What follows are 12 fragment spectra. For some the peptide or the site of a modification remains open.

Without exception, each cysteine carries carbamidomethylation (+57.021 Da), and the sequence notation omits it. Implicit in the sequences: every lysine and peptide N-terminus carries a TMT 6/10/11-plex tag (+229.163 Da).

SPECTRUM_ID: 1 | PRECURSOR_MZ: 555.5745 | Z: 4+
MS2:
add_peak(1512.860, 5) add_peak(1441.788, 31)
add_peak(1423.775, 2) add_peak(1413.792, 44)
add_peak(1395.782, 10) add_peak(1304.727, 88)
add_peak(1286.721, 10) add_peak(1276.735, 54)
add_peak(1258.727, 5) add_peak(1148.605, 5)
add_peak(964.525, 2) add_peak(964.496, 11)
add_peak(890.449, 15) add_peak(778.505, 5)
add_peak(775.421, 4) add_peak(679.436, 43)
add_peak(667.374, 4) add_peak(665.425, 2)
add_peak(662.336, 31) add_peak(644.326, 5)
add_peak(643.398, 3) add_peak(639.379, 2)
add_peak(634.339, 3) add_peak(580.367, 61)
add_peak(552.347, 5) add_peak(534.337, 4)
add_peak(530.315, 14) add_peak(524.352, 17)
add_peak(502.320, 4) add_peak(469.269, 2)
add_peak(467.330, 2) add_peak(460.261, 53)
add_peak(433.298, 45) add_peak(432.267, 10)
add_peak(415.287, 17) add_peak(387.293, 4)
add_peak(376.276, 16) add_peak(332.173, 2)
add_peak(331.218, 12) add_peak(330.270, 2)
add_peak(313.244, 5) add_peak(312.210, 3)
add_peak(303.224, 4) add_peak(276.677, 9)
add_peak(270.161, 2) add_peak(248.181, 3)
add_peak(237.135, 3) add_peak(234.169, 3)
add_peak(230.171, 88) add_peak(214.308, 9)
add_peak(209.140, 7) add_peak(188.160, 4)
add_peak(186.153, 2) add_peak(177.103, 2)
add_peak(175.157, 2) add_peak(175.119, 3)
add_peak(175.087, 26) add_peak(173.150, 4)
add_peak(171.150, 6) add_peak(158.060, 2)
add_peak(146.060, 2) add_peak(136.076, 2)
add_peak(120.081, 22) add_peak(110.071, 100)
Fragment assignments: none made
Peptide call: unassigned

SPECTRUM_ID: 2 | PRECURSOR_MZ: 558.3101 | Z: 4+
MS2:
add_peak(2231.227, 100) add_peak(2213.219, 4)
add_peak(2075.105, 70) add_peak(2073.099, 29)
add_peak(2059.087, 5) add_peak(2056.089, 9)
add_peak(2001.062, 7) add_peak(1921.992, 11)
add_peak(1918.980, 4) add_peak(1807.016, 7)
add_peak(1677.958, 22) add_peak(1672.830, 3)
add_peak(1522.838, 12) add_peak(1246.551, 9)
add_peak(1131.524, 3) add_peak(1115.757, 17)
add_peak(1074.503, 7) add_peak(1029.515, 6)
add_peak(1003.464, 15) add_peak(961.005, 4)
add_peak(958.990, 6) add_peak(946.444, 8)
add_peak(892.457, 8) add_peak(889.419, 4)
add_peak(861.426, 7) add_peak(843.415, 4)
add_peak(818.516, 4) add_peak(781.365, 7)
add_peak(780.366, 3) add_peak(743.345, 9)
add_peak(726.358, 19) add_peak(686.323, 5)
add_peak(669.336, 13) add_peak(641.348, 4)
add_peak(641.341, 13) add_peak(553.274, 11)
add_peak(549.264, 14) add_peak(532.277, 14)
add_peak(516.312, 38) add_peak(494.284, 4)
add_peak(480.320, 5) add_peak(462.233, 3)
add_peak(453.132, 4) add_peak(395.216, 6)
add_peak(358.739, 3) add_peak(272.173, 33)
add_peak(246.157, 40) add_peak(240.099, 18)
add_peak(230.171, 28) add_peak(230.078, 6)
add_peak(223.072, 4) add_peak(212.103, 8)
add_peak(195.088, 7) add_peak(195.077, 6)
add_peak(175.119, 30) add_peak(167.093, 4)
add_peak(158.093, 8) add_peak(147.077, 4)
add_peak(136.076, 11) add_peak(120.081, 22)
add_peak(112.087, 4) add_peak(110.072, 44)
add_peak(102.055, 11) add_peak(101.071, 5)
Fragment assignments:
mz,ion
175.119,y(1)
553.274,y(4)
818.516,b(4)
1677.958,b(10)
158.093,y(1)-NH3
494.284,b(5)-NH3²⁺
101.071,imm. Q
112.087,imm. R-NH3
136.076,imm. Y
230.171,intact tag
Peptide call: SKGSWGSGKDQYSR
Assignment confidence: 0.60

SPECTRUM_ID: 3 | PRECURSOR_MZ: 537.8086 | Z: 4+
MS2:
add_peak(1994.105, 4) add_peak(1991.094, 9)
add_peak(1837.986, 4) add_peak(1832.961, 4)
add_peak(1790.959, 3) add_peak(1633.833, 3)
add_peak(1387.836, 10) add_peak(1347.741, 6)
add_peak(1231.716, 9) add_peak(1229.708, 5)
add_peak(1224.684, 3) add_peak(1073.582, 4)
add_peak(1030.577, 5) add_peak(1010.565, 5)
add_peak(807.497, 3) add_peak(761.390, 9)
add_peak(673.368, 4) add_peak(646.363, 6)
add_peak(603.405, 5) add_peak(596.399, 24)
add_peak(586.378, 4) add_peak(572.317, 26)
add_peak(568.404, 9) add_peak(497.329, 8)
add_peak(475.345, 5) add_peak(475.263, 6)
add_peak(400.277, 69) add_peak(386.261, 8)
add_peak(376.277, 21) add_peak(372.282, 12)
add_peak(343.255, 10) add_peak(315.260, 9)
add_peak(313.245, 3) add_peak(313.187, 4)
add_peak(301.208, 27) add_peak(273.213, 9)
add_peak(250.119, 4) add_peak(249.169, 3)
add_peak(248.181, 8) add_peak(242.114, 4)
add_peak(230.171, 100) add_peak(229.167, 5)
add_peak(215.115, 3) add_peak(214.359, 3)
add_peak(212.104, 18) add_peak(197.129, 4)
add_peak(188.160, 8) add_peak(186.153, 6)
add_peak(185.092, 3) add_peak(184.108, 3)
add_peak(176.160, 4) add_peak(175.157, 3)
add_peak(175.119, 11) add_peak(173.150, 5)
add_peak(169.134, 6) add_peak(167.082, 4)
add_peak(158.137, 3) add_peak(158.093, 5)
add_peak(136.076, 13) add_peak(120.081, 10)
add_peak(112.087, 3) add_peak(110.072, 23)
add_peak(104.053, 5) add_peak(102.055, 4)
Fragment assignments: none made
Peptide call: unidentified

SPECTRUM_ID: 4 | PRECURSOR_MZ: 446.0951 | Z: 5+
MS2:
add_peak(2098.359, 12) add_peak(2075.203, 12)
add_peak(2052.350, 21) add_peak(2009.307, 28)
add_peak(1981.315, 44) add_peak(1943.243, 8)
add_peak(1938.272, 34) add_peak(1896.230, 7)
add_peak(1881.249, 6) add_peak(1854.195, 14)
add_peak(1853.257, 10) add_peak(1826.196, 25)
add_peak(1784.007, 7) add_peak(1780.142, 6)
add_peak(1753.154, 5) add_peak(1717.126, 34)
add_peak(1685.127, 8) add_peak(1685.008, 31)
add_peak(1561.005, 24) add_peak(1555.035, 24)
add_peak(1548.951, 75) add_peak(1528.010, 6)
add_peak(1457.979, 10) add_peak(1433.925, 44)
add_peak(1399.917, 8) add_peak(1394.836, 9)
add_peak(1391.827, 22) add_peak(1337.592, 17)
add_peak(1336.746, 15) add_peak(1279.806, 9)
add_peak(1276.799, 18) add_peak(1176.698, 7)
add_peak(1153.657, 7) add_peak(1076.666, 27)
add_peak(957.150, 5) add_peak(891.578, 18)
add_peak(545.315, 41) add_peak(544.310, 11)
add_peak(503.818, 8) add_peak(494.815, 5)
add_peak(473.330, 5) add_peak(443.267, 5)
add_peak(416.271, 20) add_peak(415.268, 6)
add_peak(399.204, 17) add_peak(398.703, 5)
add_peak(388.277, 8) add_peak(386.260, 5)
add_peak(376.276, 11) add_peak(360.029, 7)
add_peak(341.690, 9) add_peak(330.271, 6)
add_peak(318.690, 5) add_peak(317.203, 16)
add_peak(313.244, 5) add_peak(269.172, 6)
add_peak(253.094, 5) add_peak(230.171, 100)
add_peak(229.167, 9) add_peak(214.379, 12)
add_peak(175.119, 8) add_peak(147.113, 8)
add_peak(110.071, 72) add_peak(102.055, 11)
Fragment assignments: none made
Peptide call: no reliable match

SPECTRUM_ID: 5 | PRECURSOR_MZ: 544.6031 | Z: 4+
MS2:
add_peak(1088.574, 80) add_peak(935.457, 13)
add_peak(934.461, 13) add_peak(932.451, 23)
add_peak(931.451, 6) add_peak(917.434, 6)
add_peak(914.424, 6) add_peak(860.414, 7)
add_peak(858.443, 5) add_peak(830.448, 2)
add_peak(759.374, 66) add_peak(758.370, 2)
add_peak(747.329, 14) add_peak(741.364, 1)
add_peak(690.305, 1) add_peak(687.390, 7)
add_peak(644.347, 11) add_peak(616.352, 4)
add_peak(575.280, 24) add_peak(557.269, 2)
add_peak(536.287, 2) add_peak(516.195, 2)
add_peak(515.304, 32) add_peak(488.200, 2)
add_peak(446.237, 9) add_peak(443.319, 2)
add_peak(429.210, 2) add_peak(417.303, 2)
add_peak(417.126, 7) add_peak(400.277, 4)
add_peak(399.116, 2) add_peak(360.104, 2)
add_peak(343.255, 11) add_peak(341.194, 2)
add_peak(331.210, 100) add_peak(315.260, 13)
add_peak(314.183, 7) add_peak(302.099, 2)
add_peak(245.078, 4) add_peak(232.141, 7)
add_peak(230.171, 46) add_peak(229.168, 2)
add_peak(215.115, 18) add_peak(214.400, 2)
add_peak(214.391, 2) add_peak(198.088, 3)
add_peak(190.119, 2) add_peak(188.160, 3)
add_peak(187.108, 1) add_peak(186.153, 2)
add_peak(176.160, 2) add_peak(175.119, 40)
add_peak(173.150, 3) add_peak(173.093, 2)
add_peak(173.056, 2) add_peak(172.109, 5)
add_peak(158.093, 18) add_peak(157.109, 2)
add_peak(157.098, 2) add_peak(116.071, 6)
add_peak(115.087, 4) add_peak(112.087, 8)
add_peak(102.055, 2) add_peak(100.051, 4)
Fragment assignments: none made
Peptide call: unassigned

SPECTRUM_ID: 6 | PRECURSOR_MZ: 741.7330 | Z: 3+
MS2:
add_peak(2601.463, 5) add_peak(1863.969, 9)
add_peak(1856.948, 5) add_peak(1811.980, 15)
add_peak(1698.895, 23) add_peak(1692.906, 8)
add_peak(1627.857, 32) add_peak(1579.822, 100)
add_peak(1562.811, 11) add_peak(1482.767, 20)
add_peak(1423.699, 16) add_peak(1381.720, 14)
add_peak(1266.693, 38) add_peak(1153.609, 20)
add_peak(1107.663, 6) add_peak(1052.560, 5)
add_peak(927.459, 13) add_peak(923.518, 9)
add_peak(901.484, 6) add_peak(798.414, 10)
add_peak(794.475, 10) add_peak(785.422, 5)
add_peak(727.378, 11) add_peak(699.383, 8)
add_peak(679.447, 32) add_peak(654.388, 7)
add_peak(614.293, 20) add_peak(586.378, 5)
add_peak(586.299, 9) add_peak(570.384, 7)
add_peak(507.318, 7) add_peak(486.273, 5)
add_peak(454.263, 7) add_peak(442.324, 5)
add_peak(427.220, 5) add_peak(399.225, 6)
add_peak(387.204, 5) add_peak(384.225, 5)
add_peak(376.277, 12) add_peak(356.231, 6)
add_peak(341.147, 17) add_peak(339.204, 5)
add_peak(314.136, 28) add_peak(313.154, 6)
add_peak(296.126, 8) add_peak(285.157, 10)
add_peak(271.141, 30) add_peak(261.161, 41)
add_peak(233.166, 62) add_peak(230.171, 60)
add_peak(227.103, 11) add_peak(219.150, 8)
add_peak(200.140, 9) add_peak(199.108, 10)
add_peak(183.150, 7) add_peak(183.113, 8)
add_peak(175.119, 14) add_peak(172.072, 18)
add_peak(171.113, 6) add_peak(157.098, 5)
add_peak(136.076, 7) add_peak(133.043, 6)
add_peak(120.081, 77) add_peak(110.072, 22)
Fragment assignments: none made
Peptide call: unknown

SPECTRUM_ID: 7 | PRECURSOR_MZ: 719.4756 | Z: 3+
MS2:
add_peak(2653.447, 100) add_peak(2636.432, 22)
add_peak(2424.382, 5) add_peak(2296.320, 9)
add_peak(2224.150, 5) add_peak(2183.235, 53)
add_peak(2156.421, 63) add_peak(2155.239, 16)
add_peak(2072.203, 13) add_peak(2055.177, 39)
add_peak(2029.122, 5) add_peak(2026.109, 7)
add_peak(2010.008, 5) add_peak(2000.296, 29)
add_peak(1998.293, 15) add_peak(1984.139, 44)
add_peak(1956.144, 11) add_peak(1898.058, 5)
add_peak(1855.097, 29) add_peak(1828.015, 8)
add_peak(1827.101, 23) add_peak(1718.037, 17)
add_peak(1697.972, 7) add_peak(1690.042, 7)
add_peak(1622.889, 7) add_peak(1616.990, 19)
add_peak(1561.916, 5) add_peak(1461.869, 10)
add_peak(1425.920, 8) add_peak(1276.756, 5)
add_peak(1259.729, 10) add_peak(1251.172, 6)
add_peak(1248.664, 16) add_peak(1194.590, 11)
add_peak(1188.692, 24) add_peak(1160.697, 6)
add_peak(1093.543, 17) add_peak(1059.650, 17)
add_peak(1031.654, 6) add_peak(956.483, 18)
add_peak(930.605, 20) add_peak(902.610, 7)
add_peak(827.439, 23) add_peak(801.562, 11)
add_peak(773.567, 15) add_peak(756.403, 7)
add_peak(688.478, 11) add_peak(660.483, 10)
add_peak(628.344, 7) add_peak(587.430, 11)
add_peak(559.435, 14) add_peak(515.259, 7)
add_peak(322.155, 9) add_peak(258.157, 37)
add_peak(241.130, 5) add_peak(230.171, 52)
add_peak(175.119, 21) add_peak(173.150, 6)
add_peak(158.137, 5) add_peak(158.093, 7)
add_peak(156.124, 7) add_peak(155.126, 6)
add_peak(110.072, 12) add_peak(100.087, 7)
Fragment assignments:
mz,ion
688.478,y(4)
587.430,b(1)
559.435,a(1)
2156.421,parent
230.171,intact tag
Peptide call: KGVLITAVVEVGRK
Assignment confidence: 0.40

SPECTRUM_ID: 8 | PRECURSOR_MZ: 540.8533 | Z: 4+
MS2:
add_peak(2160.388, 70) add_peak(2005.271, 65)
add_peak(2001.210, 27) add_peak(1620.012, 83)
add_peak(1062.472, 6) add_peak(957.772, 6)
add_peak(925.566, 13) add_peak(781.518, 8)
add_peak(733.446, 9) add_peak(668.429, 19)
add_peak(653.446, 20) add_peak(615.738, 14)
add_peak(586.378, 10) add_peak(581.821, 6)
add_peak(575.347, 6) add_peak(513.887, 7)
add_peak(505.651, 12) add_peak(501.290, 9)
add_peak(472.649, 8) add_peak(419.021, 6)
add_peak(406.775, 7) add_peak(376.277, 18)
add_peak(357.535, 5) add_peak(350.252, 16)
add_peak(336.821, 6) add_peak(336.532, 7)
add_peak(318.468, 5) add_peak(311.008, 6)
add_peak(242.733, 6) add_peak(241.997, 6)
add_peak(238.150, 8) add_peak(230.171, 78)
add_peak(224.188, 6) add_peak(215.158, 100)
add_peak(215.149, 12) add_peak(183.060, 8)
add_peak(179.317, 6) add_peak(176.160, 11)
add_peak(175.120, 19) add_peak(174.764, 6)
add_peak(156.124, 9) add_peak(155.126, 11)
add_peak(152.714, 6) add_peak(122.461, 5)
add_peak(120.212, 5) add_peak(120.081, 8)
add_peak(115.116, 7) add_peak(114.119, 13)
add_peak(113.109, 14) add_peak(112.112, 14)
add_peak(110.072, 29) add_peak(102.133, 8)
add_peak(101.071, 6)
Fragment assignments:
mz,ion
376.277,y(1)
653.446,y(6)²⁺
501.290,b(3)
2160.388,parent
101.071,imm. Q
230.171,intact tag
Peptide call: SPSLLQSGAKKK
Assignment confidence: 0.45

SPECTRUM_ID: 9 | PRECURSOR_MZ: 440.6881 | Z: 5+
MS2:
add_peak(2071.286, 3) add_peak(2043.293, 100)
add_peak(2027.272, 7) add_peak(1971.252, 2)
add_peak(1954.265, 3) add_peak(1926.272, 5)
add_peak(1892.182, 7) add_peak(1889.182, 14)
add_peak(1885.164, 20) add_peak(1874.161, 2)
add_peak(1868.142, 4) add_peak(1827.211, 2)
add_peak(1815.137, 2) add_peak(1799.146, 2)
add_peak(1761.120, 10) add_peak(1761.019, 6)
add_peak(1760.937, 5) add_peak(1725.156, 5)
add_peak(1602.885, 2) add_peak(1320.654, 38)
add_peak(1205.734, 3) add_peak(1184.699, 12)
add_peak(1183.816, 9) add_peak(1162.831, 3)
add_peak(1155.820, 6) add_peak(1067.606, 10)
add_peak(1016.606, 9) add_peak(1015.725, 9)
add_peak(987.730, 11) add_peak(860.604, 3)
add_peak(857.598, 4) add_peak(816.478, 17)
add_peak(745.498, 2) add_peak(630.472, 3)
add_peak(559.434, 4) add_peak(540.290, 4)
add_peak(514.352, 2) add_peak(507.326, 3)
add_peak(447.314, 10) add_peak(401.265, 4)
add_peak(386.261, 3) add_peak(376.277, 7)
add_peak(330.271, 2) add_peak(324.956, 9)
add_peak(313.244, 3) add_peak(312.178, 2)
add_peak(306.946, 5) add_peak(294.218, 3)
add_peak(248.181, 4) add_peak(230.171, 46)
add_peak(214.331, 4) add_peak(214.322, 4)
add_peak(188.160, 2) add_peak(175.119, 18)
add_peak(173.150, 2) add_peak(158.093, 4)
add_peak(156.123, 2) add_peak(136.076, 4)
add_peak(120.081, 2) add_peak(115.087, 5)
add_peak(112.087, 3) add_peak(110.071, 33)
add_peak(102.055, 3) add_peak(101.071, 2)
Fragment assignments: none made
Peptide call: no confident match

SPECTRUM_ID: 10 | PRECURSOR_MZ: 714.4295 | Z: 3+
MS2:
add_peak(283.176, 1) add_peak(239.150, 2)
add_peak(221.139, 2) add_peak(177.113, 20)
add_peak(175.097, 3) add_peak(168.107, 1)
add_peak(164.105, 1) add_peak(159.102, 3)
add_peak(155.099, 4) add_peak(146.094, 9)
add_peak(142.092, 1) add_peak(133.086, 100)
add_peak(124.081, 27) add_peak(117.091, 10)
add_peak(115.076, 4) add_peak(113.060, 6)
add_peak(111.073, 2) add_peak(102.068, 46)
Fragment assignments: none made
Peptide call: unidentified

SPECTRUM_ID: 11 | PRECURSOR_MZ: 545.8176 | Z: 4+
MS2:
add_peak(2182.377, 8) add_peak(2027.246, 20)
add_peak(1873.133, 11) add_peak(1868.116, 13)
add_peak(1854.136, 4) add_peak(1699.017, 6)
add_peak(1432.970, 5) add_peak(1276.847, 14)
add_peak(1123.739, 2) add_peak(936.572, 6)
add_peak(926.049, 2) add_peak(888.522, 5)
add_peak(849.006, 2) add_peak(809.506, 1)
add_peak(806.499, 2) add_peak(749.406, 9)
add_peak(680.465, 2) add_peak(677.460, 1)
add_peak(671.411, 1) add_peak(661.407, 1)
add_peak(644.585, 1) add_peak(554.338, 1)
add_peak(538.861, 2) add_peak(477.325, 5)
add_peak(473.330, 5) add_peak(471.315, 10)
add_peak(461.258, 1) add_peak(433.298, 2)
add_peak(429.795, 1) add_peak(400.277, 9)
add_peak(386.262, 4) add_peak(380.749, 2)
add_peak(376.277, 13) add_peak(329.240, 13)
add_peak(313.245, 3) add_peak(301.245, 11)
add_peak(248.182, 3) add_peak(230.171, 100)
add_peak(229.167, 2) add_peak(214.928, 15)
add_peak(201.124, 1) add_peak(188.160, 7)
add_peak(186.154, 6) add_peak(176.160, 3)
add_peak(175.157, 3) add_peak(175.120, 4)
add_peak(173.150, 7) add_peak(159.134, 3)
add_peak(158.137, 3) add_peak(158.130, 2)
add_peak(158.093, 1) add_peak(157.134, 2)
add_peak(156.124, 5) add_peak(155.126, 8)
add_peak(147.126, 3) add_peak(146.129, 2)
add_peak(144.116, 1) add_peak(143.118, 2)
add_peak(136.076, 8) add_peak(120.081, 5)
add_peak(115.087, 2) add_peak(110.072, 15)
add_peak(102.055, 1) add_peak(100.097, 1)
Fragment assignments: none made
Peptide call: unassigned

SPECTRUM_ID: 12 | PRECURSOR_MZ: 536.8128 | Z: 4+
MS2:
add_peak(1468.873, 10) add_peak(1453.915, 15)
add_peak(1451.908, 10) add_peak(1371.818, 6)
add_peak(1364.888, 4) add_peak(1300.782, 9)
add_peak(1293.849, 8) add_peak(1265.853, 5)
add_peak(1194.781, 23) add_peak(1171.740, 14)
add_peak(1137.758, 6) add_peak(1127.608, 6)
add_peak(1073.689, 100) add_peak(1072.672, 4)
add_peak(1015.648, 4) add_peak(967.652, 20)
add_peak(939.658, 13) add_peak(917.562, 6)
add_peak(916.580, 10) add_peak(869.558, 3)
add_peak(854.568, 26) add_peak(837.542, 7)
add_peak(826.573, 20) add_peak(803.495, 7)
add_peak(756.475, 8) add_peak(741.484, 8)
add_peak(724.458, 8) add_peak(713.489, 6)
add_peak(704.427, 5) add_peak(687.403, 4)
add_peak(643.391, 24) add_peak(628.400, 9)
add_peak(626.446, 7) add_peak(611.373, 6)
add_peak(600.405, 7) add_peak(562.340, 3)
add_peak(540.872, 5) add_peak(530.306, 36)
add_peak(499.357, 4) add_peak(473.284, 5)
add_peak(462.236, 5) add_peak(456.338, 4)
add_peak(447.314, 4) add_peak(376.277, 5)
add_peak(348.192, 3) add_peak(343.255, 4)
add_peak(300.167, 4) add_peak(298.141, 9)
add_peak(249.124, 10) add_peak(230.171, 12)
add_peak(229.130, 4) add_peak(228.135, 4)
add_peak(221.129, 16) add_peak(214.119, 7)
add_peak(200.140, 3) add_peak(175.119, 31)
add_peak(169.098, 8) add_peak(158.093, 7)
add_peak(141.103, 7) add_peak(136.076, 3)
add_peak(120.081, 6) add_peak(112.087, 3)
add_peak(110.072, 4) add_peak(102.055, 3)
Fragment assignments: none made
Peptide call: not identified

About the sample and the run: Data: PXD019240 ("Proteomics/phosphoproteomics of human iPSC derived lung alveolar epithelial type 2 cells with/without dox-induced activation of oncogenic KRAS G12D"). The material is from Homo sapiens. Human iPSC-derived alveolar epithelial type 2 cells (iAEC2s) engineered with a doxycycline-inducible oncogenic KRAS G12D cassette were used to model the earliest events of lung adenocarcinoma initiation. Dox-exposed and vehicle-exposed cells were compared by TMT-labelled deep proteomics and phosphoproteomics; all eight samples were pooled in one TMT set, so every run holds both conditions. Digest: trypsin. The peptides were measured on Q Exactive HF-X. Processing: isotope clusters collapsed and converted to charge 1; other peaks left as measured.